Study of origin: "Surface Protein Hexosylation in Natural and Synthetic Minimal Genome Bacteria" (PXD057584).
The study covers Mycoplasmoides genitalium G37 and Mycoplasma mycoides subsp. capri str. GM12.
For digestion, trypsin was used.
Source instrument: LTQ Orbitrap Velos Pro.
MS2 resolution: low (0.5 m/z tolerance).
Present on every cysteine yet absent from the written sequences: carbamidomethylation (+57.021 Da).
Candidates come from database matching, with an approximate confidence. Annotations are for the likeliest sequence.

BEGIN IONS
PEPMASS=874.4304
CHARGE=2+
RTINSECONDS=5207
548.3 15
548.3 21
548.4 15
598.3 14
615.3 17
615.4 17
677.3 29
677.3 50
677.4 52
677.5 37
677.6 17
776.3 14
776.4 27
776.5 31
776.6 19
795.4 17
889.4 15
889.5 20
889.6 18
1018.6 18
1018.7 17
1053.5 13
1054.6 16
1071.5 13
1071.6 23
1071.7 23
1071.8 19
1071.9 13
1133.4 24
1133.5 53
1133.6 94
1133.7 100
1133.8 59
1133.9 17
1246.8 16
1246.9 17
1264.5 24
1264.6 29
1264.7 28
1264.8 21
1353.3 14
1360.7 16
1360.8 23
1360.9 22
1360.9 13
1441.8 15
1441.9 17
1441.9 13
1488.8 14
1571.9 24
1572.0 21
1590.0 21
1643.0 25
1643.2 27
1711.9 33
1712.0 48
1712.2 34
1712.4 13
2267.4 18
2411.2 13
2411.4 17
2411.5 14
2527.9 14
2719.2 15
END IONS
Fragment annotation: 548.3 (y4), 677.4 (y5 +E), 776.5 (y6 +V), 889.5 (y7 +L), 1018.6 (y8 +E), 1133.7 (y9 +D), 1246.9 (y10 +I), 1360.8 (y11 +N), 1488.8 (y12 +Q), 1590.0 (y13 +T), 795.4 (y13++), 615.4 (b6), 1071.7 (b10), 1441.9 (b13 +EQI), 1571.9 (y13-H2O), 598.3 (b6-NH3), 1053.5 (b10-H2O), 1054.6 (b10-NH3)
Peptide matches:
  ASTQNIDELVEQICK	very high
Modified residues: only the fixed ones
Calculated mass: 1746.8458 Da
Mass error: +0.2 ppm
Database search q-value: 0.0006
Residues whose order the peaks leave open: A1-S2, Q12-I13, C14-K15